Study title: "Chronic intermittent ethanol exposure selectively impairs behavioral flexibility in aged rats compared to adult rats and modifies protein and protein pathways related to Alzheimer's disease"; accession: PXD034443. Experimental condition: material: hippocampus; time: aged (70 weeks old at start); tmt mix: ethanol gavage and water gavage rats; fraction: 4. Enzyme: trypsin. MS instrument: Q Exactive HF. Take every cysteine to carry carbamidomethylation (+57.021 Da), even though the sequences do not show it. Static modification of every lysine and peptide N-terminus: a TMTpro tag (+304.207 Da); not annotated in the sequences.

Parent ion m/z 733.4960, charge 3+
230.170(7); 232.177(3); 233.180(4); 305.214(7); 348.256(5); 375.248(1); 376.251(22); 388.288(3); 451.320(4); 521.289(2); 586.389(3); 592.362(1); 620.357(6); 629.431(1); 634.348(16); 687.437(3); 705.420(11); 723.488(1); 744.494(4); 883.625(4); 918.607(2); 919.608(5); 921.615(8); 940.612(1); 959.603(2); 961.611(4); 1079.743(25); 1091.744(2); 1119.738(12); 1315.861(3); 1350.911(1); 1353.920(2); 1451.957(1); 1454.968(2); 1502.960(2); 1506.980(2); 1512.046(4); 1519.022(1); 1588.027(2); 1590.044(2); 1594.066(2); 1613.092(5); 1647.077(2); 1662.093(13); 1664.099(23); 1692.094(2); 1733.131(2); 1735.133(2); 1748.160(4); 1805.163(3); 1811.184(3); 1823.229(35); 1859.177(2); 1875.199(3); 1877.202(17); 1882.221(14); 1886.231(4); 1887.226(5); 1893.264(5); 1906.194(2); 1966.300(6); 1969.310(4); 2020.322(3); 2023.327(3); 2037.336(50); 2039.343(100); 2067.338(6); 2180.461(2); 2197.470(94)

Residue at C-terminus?
Lysine, written K.

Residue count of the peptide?
It has 9 residues.

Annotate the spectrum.
451.320 y(1) +K
883.625 y(2) +K
1079.743 y(4) +PV
1512.046 y(5) +K
1613.092 y(6) +T
1823.229 y(8) +PL
376.251 b(1) +A
586.389 b(3) +PL
687.437 b(4) +T
1119.738 b(5) +K
1315.861 b(7) +PV
1748.160 b(8) +K
348.256 a(1)
1091.744 a(5)
629.431 int(KPV)
744.494 int(PLTK)
940.612 int(PLTKPV)
305.214 cleaved tag

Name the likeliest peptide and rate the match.
APLTKPVKK (0.99)

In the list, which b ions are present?
b1, b3, b4, b5, b7 and b8.

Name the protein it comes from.
Cell cycle exit and neuronal differentiation protein 1 (Cend1, Q5FVI4), residues 34 to 42.

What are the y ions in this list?
y1, y2, y4, y5, y6 and y8.

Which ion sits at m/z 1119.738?
m/z 1119.738 is labelled b(5), which refers to the first 5 residues (APLTK), charge 1+.